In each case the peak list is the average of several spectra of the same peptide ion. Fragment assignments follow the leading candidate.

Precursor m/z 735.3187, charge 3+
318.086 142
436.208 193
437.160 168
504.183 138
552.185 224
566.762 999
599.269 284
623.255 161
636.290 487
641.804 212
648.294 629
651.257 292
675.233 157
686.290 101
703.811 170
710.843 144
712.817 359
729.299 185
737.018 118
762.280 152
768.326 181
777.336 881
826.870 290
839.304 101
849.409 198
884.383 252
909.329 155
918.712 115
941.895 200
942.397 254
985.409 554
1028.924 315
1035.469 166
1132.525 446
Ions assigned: 436.208 y4 | 599.269 y5 +Y | 849.409 y7 +IH | 1035.469 y9 +GE | 1132.525 y10 +P | 566.762 y10^2 | 648.294 y11^2 +Y | 712.817 y12^2 +E | 777.336 y13^2 +E | 826.870 y14^2 +V | 884.383 y15^2 +D | 941.895 y16^2 +D | 985.409 y17^2 +S | 1028.924 y18^2 +S | 686.290 y18^3 | 437.160 b4 | 552.185 b5 +D | 651.257 b6 +V | 909.329 b8 +EE | 703.811 y12-H2O^2 | 768.326 y13-H2O^2 | 762.280 b7-H2O | 623.255 a6 | 729.299 p-H2O^3 | 318.086 internal SDD | 942.397 y16^2 M+1
Suggested sequence: FSSDDVEEYPGEIHYSSSR (prob. 99%)
Mods: none | Formula: C95H134N24O37 | Monoisotopic mass: 2202.9342 Da | Backbone bonds with an ion: 13 of 18 | Residues whose order the peaks leave open: G11-E12, I13-H14, S16-R19

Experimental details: organism=Zea mays. These are CID spectra.